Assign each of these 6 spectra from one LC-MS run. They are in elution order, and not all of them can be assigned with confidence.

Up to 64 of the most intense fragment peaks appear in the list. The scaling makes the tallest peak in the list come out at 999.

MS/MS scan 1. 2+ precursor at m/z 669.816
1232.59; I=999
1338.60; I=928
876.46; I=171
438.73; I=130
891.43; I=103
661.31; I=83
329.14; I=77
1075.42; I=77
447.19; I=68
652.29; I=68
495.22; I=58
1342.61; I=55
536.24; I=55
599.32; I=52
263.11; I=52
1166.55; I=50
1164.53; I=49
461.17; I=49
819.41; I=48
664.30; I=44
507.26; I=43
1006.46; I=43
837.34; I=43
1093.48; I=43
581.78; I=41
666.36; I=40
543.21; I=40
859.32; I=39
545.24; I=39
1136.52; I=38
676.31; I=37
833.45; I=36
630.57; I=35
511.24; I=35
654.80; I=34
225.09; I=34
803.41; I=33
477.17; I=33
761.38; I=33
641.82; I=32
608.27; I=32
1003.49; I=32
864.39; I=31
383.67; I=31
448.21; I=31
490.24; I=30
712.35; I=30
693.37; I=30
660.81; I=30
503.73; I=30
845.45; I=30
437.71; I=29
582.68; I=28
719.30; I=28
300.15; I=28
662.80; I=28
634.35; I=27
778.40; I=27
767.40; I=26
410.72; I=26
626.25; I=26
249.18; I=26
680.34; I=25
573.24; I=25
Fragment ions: -
Peptide: unknown

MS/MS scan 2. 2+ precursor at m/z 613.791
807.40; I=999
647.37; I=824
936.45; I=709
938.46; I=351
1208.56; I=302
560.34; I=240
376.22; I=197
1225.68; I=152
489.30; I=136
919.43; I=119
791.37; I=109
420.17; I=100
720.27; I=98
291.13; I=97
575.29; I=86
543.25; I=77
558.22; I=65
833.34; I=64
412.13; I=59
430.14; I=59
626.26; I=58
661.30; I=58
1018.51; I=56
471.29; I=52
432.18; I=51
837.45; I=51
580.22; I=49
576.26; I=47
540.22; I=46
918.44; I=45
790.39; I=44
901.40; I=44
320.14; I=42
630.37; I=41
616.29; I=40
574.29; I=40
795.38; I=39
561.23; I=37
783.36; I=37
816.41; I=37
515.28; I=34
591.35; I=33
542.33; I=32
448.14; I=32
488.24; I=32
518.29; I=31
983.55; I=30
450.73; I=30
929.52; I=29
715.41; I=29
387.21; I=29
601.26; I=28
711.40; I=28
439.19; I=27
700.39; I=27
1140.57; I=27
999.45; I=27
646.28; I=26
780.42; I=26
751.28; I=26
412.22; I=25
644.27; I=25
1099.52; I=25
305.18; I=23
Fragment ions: 376.22 = y3 | 489.30 = y4 | 560.34 = y5 | 647.37 = y6 | 807.40 = y7 | 936.45 = y8 | 291.13 = b2 | 420.17 = b3 | 471.29 = y4-H2O | 542.33 = y5-H2O | 918.44 = y8-H2O | 720.27 = b6-H2O | 833.34 = b7-H2O
Peptide: [Formyl]-YVEC[Carbamidomethyl]SALTQK
Conf.: 85%
Not ruled out: something else (prob. 15%)
Molecular formula: C52H83N13O19S
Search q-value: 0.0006

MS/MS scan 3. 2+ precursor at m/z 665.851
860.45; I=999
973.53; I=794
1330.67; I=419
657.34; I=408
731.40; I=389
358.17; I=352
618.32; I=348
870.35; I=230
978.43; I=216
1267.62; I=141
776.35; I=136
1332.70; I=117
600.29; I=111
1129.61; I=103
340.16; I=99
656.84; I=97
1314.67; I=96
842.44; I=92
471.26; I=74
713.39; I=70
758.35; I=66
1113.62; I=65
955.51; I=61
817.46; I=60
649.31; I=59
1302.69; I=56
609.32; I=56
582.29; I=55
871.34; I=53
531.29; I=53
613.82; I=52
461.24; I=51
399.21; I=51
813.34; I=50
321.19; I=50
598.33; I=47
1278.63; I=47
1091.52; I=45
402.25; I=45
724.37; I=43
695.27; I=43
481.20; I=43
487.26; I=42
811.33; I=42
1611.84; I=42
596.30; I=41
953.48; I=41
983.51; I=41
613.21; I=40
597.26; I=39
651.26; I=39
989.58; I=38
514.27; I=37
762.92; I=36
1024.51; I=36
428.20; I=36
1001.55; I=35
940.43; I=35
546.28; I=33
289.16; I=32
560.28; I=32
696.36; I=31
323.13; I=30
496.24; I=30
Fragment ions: 289.16 = y2 | 402.25 = y3 | 531.29 = y4 | 618.32 = y5 | 731.40 = y6 | 860.45 = y7 | 973.53 = y8 | 1129.61 = y9 | 358.17 = b3 | 471.26 = b4 | 600.29 = b5 | 713.39 = b6 | 514.27 = y4-NH3 | 842.44 = y7-H2O | 955.51 = y8-H2O | 340.16 = b3-H2O | 582.29 = b5-H2O | 696.36 = b6-NH3 | 656.84 = parent-H2O++ | 657.34 = parent-NH3++
Peptide: NSK[Formyl]IEISELNR
Conf.: 55%
Not ruled out: [Formyl]-NSKIEISELNR (prob. 30%); something else (prob. 15%)

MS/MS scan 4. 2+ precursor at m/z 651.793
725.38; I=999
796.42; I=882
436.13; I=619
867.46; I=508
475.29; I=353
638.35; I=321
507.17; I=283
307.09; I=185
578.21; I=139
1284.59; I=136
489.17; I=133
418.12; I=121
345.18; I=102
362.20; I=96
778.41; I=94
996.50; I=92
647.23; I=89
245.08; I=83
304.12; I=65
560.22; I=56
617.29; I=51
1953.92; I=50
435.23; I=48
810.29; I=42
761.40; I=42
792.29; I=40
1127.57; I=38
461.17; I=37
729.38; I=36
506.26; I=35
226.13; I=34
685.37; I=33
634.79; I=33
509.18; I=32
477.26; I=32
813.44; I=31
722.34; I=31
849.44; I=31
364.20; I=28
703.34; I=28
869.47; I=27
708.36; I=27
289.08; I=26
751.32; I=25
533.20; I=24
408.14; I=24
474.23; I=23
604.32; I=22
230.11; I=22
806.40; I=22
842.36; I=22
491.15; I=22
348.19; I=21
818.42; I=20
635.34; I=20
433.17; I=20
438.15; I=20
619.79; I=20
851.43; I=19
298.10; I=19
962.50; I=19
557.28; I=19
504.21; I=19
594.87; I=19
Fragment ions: 362.20 = y3 | 475.29 = y4 | 638.35 = y5 | 725.38 = y6 | 796.42 = y7 | 867.46 = y8 | 996.50 = y9 | 307.09 = b2 | 436.13 = b3 | 507.17 = b4 | 578.21 = b5 | 778.41 = y7-H2O | 849.44 = y8-H2O | 289.08 = b2-H2O | 418.12 = b3-H2O | 647.23 = b6-H2O | 810.29 = b7-H2O | 408.14 = a3 | 230.11 = int AAS | 245.08 = int DE
Peptide: [Formyl]-YDEAASYIQSK
Conf.: 90%
Molecular formula: C57H83N13O22
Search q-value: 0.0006

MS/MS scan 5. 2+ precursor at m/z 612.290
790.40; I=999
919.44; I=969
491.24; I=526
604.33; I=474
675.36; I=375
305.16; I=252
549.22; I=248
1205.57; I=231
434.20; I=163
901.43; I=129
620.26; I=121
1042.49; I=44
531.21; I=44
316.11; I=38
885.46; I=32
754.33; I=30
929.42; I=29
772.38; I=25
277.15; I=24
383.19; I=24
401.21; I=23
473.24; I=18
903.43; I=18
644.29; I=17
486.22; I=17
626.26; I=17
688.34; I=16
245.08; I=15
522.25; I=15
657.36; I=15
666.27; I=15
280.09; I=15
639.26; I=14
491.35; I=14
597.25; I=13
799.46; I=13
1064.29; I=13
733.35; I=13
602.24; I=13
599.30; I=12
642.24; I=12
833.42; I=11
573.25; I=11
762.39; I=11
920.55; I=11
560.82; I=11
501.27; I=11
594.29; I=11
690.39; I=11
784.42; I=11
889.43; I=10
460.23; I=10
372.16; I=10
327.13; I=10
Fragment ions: 491.24 = y5 | 604.33 = y6 | 675.36 = y7 | 790.40 = y8 | 919.44 = y9 | 460.23 = y9++ | 549.22 = b4 | 620.26 = b5 | 733.35 = b6 | 473.24 = y5-H2O | 657.36 = y7-H2O | 772.38 = y8-H2O | 901.43 = y9-H2O | 531.21 = b4-H2O | 602.24 = b5-H2O | 277.15 = a2 | 245.08 = int ED | 316.11 = int EDA
Peptide: [Formyl]-YIEDAIGESAK
Conf.: 85%
Not ruled out: something else (prob. 15%)
Molecular formula: C53H82N12O21
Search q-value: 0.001

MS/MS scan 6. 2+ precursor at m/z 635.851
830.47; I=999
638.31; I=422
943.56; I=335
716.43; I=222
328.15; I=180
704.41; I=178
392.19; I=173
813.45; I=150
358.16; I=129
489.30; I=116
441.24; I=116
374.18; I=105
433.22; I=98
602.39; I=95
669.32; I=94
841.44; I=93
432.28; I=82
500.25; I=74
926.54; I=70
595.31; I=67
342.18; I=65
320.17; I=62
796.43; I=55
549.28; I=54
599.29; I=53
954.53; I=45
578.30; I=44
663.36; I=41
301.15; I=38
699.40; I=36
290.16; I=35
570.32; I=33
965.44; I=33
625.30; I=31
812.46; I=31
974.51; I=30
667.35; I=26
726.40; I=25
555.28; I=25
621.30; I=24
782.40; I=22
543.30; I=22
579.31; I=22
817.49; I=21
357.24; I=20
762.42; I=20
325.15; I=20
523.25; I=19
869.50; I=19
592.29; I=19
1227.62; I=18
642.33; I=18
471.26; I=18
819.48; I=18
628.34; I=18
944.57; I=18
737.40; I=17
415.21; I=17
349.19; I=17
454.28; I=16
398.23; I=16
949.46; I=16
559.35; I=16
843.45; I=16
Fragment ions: 432.28 = y4 | 489.30 = y5 | 602.39 = y6 | 716.43 = y7 | 830.47 = y8 | 943.56 = y9 | 328.15 = b3 | 441.24 = b4 | 555.28 = b5 | 669.32 = b6 | 782.40 = b7 | 699.40 = y7-NH3 | 812.46 = y8-H2O | 813.45 = y8-NH3 | 926.54 = y9-NH3
Peptide: [Formyl]-ADLINNLGTIAK
Conf.: 85%
Not ruled out: something else (prob. 15%)
Molecular formula: C55H95N15O19
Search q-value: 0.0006

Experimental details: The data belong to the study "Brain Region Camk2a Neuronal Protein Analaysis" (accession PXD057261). In terms of species, the sample is from Mus musculus. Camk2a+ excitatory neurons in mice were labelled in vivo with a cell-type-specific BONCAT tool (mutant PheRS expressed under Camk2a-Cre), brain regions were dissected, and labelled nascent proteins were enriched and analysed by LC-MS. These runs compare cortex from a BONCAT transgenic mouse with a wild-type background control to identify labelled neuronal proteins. Conditions of this sample: extract: BONCAT-labelled protein enrichment (DBCO beads). Protein cleavage by trypsin. MS/MS acquired on timsTOF Pro.